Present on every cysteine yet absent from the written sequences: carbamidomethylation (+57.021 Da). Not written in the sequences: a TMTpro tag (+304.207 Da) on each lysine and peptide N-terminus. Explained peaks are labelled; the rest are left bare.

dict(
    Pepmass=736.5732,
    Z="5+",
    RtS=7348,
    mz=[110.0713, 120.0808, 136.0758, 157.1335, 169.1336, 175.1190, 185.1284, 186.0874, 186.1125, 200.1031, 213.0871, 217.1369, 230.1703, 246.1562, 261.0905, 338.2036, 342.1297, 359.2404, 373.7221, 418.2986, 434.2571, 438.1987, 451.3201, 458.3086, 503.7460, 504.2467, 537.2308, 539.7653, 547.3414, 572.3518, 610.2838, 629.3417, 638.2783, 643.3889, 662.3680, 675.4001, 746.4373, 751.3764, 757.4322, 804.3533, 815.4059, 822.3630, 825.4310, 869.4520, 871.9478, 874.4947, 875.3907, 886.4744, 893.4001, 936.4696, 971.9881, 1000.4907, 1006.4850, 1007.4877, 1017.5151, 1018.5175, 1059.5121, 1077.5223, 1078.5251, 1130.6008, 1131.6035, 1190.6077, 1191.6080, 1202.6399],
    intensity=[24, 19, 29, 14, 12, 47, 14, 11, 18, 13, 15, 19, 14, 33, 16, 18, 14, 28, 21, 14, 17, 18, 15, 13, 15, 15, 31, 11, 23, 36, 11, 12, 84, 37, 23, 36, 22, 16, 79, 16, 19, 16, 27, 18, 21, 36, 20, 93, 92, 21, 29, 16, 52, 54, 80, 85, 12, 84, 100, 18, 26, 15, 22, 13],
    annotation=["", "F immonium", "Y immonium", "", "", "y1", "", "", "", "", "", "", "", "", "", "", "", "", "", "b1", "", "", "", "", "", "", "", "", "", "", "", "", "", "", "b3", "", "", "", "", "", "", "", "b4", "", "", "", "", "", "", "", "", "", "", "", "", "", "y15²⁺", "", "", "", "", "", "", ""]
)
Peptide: LDEYLNSPLPDEIDENSMEDIKFSTR, about even
Observed mass: 3677.830 Da

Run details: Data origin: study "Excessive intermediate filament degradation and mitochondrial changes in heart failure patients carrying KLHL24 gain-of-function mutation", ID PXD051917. Taxon: Homo sapiens. Digestion: trypsin. The fragmentation method was HCD, and the measurements were made on Orbitrap Exploris 480.